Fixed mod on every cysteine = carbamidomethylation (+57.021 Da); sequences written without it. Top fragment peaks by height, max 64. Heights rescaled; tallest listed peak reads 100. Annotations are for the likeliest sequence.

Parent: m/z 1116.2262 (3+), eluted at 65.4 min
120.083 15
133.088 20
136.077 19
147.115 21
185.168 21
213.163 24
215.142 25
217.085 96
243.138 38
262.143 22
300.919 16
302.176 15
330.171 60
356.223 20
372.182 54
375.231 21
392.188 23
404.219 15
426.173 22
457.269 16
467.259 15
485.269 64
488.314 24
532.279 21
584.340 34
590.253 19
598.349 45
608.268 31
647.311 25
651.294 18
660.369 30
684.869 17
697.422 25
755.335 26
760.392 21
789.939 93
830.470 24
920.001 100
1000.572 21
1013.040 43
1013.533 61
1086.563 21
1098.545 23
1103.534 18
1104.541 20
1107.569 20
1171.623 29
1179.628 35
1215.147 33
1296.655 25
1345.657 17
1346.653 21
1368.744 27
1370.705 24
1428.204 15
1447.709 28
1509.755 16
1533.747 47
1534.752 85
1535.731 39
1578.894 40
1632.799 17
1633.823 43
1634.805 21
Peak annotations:
immonium F 120.083
immonium Y 136.077
y1 147.115
b2 217.085
y2 262.143
y5^2 302.176
b3 330.171
y3 375.231
internal IYD 392.188
internal YDF 426.173
y4 488.314
b5-H2O 590.253
b5 608.268
y6 660.369
y14^2 684.869
b6 755.335
y16^2 789.939
y8 830.470
y18^2 920.001
y10 1000.572
y20^2 1013.040
y20^2 iso1 1013.533
y21^2 1086.563
y23^2 1171.623
y24^2 1215.147
y25^2 1296.655
y14 1368.744
First choice: SEIYDFYSLGFGEPYPISGSHGLGIGDLLDK (0.99)
Modifications: none
Share of listed intensity explained: 47%
Bonds covered: 19 of 30
Measured neutral mass: 3345.657 Da
Residues whose order the peaks leave open: S1-E2, Y4-D5, L9-G10, G12-E13, P14-Y15, P16-I17, S18-H21, G22-L23, G24-I25

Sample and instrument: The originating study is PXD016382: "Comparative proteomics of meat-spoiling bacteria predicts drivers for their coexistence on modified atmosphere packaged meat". Experimental condition: material: bacterial cells; medium: meat simulation medium; time: exponential growth phase. The protease here was trypsin. Instrument: Q Exactive HF-X; fragmentation: HCD.